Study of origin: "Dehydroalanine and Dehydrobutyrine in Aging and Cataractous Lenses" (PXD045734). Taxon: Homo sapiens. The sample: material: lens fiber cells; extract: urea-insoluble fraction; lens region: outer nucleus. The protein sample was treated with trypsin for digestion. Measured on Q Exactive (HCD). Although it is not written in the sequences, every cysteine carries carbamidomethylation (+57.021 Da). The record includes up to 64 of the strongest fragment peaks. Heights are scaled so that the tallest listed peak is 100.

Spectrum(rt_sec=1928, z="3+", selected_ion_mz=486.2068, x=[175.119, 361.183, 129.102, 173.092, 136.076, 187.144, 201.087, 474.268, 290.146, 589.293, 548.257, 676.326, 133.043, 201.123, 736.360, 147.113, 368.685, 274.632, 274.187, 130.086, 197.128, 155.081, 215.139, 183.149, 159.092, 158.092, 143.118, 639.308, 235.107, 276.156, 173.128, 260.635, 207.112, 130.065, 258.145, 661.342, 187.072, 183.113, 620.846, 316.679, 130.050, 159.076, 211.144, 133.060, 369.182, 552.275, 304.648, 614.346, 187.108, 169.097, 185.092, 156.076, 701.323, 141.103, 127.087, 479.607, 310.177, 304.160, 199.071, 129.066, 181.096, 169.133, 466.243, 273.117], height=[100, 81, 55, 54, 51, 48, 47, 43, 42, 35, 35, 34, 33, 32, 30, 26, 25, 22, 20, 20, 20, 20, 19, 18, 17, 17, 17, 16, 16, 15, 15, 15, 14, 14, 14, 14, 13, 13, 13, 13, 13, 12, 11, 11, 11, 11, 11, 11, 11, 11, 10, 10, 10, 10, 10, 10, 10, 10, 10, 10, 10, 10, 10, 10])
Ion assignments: y(1) +R (175.119), y(2) +D (290.146), y(3) +A (361.183), y(3)²⁺ (181.096), y(4) +L (474.268), y(5) +N[Deamidated] (589.293), y(6) +S (676.326), b(2) +AE (201.087), y(1)-NH3 (158.092), y(2)-NH3 (273.117), a(2) (173.092), Imm-C(cam) (133.043)
Best hit: AEFSGECSN[Deamidated]LADR [confident]
PTMs: deamidation on N9
Formula: C58H89N17O25S
Precursor error: +3.4 ppm
Bonds covered: 7 of 12
Source protein: Beta-crystallin B1 (CRYBB1, P53674)
Species: Homo sapiens
Precursor neutral mass: 1455.599 Da
Residues whose order the peaks leave open: A1-E2, F3-C7